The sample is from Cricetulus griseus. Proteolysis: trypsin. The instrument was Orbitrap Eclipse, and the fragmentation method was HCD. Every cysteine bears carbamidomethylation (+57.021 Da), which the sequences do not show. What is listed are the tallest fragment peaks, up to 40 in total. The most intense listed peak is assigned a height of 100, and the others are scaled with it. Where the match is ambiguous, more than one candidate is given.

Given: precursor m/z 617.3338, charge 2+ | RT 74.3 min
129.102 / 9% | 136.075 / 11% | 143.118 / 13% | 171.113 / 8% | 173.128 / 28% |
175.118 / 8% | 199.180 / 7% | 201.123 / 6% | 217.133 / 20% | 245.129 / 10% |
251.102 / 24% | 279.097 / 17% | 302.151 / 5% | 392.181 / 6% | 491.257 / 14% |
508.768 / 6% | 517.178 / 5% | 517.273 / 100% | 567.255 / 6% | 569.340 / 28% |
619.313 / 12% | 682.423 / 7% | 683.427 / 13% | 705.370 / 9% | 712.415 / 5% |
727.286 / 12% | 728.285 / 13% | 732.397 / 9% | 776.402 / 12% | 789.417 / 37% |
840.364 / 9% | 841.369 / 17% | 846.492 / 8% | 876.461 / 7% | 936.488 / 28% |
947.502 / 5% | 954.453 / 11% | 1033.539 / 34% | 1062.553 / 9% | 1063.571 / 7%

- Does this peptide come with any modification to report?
  None.

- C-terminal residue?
  Arginine (R)

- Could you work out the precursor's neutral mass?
  Neutral mass: 1232.653 Da; formula: (m/z − 1.00728) × 2.

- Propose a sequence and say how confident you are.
  SLPFGLQSTQR
Confidence: very high

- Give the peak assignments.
  517.273,y9^2
789.417,y7
1033.539,y9
173.128,a2
936.488,y8
217.133,internal-PF-CO
491.257,y4
143.118,internal-GL-CO
619.313,y5
245.129,internal-PF
732.397,y6
175.118,y1
171.113,internal-GL
201.123,b2
302.151,internal-PFG

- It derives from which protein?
  Dipeptidyl peptidase 2 (Dpp7, G3IN86), residues 123 to 133 (other genes whose proteins hold it: 1).

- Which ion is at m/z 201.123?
  Ion b2 is the peak at m/z 201.123: the first 2 residues (SL), charge 1+.